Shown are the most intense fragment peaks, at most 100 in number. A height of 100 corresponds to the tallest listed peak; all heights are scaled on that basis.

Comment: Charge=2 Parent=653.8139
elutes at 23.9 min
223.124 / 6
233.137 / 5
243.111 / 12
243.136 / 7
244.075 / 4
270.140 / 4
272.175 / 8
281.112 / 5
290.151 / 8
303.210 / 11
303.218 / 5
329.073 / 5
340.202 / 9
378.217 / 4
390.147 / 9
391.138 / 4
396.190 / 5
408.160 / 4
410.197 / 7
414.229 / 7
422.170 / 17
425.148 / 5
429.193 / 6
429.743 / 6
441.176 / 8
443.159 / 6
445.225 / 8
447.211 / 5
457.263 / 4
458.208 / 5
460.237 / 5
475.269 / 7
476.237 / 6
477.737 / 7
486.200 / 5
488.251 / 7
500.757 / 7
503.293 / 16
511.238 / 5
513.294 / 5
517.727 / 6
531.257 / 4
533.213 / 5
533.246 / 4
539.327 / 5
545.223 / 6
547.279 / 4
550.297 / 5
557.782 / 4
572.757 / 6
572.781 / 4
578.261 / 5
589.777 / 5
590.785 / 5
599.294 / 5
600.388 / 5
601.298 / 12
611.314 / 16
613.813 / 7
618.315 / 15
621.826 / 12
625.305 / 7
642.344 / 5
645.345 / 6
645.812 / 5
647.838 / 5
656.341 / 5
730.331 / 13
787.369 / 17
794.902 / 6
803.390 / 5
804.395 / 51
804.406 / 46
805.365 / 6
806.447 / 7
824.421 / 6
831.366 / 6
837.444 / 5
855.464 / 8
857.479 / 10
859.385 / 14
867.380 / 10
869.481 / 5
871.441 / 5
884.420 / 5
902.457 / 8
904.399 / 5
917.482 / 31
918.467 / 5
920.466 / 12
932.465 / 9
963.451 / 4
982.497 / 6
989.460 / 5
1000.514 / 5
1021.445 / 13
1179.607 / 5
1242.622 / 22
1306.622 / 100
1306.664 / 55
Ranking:
- GANM[+15.9949]IWDAEKR 99%
PTMs: oxidation on M4
Explained intensity: 31%
Cleavages seen: 8 of 10
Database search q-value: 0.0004
From protein: Cysteine synthase A (cysK, P0ABK6)
Protein's organism: Escherichia coli
Precursor neutral mass: 1305.613 Da
Termini: one end was not made by the enzyme
Stretches of unproven order: A8-E9, K10-R11
What each peak is:
ion	m/z
b3	243.111
y2	303.218
b4	390.147
b5-NH3	486.200
y4	503.293
y9-CH4SO++	557.782
y9++	589.777
y5-NH3	601.298
y5	618.315
y10++	625.305
y6-NH3	787.369
y6	804.395
y7	917.482
y8-CH4SO	1000.514
precursor	1306.622

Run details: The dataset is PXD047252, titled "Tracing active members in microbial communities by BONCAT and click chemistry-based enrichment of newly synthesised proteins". Species listed for the study: Saccharomyces cerevisiae and Escherichia coli str. K-12 substr. W3110. Conditions of this sample: extract: newly synthesised protein eluate (amino acid-blocked streptavidin beads). The peptides come from proteins digested with trypsin. The mass spectrometer was Bruker Daltonics timsTOF series.